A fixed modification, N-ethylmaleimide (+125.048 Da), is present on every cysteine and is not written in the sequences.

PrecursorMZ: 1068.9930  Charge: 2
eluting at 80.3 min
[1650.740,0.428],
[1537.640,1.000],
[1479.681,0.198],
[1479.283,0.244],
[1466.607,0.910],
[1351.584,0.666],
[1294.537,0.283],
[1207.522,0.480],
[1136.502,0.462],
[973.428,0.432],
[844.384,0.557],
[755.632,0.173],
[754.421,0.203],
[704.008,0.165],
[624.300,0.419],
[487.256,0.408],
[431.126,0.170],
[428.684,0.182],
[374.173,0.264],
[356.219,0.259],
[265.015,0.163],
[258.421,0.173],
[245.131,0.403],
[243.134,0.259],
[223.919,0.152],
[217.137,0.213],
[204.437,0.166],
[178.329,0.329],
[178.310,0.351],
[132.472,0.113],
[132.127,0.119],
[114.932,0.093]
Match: MLLELADGSAYEGYSFGADK
Confidence: 0.98
Molecular formula: C95H141N21O33S; Theoretical neutral mass: 2135.9721 Da; Precursor error: -0.3 ppm; Intensity explained: 69%; Precursor neutral mass: 2135.971 Da; Residues the ladder does not order: M1-L2, L3-E4, G13-Y14, S15-K20
Fragment matches: 217.137 = a2, 243.134 = int. LE, 245.131 = b2, 356.219 = int. LLE, 487.256 = b4, 624.300 = y6, 844.384 = y8, 973.428 = y9, 1136.502 = y10, 1207.522 = y11, 1294.537 = y12, 1351.584 = y13, 1466.607 = y14, 1537.640 = y15, 1650.740 = y16

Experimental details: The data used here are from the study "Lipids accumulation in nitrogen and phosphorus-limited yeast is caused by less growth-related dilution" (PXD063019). Organisms in this study: Yarrowia lipolytica and Rhodotorula toruloides. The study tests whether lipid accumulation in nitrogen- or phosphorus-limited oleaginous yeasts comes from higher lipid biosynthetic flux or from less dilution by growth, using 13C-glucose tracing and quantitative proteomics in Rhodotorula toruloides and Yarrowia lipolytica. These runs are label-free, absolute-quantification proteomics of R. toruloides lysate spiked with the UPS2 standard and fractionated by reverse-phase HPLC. Recorded for this sample: strain: IFO0880; material: cells; method: label-free data-dependent acquisition, Orbitrap Fusion Lumos. Digestion: trypsin. Ion dissociation was performed by HCD.